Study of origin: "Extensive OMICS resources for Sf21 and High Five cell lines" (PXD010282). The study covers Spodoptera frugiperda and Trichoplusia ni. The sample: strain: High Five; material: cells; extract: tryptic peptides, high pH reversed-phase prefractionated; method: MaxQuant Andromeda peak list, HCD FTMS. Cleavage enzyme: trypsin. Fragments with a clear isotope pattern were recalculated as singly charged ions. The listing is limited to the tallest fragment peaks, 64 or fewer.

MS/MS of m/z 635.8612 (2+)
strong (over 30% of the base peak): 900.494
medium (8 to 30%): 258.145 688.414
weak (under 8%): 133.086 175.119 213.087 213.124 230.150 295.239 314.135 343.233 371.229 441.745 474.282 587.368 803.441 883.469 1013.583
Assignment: SGLLPDTILWR - 0.99
Modified residues: none; Matched intensity: 96%; Bonds covered: 7 of 10; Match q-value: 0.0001; Observed mass: 1269.708 Da
Interpreted peaks: y1 (175.119), int. PD (213.087), a3 (230.150), b3 (258.145), int. PDT (314.135), a4 (343.233), b4 (371.229), y7-H2O(2+) (441.745), y3 (474.282), y4 (587.368), y5 (688.414), y6 (803.441), y7-NH3 (883.469), y7 (900.494), y8 (1013.583)